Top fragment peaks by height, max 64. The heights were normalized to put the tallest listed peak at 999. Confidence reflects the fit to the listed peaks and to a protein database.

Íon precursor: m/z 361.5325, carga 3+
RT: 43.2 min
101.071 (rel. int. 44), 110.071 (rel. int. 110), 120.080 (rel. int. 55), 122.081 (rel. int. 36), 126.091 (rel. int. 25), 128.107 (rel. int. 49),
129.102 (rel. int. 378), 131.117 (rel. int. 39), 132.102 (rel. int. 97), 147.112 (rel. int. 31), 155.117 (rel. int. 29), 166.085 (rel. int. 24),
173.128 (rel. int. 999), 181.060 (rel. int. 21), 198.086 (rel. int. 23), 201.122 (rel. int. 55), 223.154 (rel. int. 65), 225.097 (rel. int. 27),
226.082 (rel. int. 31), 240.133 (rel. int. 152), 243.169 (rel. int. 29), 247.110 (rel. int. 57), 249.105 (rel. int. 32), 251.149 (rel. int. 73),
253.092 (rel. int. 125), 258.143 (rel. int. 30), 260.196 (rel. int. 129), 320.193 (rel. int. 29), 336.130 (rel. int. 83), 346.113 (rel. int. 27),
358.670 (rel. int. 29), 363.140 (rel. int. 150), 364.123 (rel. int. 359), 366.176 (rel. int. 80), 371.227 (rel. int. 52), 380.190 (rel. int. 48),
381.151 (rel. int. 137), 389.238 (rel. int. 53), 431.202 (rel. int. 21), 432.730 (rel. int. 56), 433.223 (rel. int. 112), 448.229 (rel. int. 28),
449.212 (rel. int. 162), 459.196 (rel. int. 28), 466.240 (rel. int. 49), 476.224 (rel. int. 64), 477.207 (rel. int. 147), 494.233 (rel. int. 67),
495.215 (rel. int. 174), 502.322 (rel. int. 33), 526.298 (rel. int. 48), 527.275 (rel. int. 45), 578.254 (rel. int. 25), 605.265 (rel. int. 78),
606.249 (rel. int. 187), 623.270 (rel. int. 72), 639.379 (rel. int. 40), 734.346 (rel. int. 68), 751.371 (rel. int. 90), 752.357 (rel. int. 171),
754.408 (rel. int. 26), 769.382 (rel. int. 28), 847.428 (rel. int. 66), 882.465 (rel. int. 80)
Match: SLQDHIEKI [0.99]
Modified residues: none
Calculated mass: 1081.5768 Da
Intensity explained: 42%
Backbone bonds with an ion: 7 of 8
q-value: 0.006
Protein: Utrophin (UTRN, P46939)
Marked peaks:
101.071  Imm-Q
110.071  Imm-H
132.102  y1
173.128  a2
201.122  b2
243.169  y2-NH3
260.196  y2
320.193  y5++
366.176  int. DHI
371.227  y3-H2O
380.190  int. HIE
381.151  int. QDH
389.238  y3
432.730  y7-H2O++
433.223  y7-NH3++
494.233  int. LQDH
495.215  int. DHIE
502.322  y4
639.379  y5
754.408  y6
882.465  y7

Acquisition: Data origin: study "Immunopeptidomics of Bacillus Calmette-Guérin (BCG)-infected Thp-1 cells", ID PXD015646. Recorded for this sample: organism: Homo sapiens infected with Mycobacterium bovis BCG; strain: THP-1; material: macrophage-like cells (PMA-differentiated); treatment: infection with BCG-GFP; extract: HLA class I-bound peptides (W6/32 immunoprecipitation); fraction: pooled even HPLC fractions. Digestion protocol: none (no protease). Instrument = Orbitrap Fusion Lumos.